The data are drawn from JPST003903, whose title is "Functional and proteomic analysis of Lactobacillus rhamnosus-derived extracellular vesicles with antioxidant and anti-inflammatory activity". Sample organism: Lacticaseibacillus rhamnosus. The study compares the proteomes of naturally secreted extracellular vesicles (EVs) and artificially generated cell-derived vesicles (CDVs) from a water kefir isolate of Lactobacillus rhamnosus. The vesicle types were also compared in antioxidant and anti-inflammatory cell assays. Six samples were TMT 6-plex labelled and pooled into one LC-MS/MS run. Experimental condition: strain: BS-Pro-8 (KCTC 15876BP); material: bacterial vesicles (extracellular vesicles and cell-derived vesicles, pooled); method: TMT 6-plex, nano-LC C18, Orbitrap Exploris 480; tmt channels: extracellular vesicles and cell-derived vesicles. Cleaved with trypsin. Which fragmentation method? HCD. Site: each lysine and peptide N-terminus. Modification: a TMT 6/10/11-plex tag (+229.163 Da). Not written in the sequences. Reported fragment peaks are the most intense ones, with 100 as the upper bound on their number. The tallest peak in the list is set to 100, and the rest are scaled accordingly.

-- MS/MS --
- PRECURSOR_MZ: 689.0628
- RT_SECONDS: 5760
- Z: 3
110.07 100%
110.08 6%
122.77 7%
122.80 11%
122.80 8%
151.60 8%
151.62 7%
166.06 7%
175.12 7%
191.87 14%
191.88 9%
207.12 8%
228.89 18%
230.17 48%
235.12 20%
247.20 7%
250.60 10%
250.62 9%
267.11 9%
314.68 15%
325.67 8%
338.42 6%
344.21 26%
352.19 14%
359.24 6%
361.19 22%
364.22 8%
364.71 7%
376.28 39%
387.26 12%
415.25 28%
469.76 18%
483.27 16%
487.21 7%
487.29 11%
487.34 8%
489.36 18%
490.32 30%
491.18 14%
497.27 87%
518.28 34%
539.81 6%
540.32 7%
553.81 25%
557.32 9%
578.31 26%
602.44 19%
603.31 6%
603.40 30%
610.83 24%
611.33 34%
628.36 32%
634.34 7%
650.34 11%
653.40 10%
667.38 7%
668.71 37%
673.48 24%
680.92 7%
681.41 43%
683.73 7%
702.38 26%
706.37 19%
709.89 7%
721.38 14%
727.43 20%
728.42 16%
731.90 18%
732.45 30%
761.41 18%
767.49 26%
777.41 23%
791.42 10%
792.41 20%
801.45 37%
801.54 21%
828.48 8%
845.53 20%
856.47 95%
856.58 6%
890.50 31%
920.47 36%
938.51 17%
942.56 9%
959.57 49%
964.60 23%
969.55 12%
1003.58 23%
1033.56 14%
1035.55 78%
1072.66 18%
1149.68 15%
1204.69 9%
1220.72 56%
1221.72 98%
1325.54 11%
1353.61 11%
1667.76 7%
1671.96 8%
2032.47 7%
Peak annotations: 110.07 imm(H), 856.47 b7, 497.27 b8++, 959.57 y6, 230.17 tag ion, 376.28 y1, 611.33 b5-NH3, 628.36 b5, 490.32 y2, 603.40 y3, 344.21 b2, 553.81 b9++, 610.83 b10++, 845.53 y5, 727.43 b6, 731.90 b12++, 1072.66 y7, 942.56 y6-NH3, 557.32 b4, 828.48 a7, 667.38 b11++
Plausible peptides:
- GGNVAVEHINLEINK (prob. 99%)
Molecular formula: C85[13C]8H155N23[15N]2O27
Intensity explained: 35%
Backbone bonds with an ion: 12 of 14
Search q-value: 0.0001
Precursor neutral mass: 2064.167 Da
Order not fixed by the main ion series: G1-G2, N3-V4
Further peaks fit a co-eluting peptide: NAYQALLK (2+), giving 415.25 b2, 489.36 y2, 578.31 b3, 602.44 y3, 673.48 y4, 706.37 b4, 777.41 b5, 801.54 y5, 890.50 b6, 964.60 y6, 1003.58 b7